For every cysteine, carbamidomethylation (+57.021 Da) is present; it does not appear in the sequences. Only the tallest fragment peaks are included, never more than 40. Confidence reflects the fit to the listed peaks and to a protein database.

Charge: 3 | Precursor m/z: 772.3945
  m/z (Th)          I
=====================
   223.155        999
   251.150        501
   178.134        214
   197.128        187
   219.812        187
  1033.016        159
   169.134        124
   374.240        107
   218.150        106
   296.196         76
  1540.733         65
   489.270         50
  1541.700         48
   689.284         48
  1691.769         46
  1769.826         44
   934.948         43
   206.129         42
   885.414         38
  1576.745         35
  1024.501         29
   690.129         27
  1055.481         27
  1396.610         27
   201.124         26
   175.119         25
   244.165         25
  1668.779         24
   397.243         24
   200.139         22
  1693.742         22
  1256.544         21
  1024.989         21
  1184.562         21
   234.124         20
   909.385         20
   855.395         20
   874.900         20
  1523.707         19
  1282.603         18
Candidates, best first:
* HIPVVTQGSNVQSLTQDDGVAK and a sodium ion in place of a proton (+21.982 Da), position not fixed by the fragments: strong
From protein: Complement C3 (C3, Q2UVX4)
Protein's organism: Bos taurus
Measured neutral mass: 2314.162 Da
Peak labels:
y2	218.150
y4	374.240
y5	489.270
y8	855.395
y10	1055.481
y12	1282.603
y15	1540.733
y16	1668.779
y17	1769.826
y17 2+	885.414
y18 2+	934.948
y20 2+	1033.016
b2	251.150
y2-H2O	200.139
y2-NH3	201.124
y15-NH3	1523.707
y20-NH3 2+	1024.501
a2	223.155
int PV-CO	169.134
int PV	197.128
int PVV	296.196
int PVVT	397.243

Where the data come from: The sample is from Plasmodium falciparum 3D7. Recorded for this sample: material: asexual blood-stage parasites (saponin-isolated); extract: anti-HA immunoprecipitate. Digested with trypsin. The measurements used Q Exactive HF as the mass spectrometer and HCD for fragmentation.